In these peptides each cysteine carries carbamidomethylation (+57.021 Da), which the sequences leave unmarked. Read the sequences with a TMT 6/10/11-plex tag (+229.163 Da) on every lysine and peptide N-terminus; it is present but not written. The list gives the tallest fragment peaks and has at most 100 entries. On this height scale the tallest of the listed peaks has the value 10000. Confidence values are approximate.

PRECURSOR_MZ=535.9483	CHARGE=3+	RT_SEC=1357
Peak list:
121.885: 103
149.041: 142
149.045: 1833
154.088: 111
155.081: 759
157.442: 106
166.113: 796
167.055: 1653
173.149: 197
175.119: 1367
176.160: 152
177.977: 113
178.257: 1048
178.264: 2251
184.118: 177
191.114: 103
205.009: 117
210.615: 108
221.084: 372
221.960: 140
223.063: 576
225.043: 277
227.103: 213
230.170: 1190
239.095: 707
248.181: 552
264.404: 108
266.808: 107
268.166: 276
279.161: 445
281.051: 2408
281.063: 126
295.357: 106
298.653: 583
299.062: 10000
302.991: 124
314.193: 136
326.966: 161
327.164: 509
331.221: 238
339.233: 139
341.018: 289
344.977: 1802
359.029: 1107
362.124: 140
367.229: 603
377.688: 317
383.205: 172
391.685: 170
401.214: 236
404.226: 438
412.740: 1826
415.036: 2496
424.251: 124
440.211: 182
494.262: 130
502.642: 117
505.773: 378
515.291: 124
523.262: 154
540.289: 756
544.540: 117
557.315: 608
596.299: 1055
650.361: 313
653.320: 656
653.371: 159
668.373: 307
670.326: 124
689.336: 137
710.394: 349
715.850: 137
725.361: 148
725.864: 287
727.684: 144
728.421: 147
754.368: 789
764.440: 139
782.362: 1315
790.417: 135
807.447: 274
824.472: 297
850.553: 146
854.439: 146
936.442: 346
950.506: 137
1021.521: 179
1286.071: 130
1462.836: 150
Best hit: HGGDGEPGLPERR (confidence 0.99)
Elemental formula: C64[13C]4H109N22[15N]O22; Calculated mass: 1604.8222 Da; Error: +0.5 ppm; Backbone bonds with an ion: 10 of 12; Order not shown by the fragments: G3-D4, P10-E11
Matched peaks: y1+ +R 175.119 | y2+ +R 331.221 | y2++ 166.113 | y4+ +PE 557.315 | y4++ 279.161 | y7+ +PGL 824.472 | y7++ 412.740 | y9++ +GE 505.773 | b1+ +H 367.229 | b1++ 184.118 | b2+ +G 424.251 | b4+ +GD 596.299 | b4++ 298.653 | b5+ +G 653.320 | b5++ 327.164 | b6+ +E 782.362 | b6++ 391.685 | b7++ +P 440.211 | b8+ +G 936.442 | y2-NH3+ 314.193 | y4-NH3+ 540.289 | y5-NH3+ 653.371 | y6-NH3+ 710.394 | y7-NH3+ 807.447 | y7-NH3++ 404.226 | a1+ 339.233 | a6+ 754.368 | int. PGL 268.166 | int. PER 383.205 | int. PGLPE 494.262 | int. PGLPER 650.361 | intact tag 230.170

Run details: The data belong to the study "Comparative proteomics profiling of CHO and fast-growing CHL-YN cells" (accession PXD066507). The sample originates from Cricetulus griseus. Conditions of this sample: tmt channels: CHO-K1-IgG cells, CHL-YN-IgG cells, lung tissue (triplicates); fraction: 23. The protease here was trypsin. Instrument and fragmentation method: Orbitrap Fusion Lumos, HCD.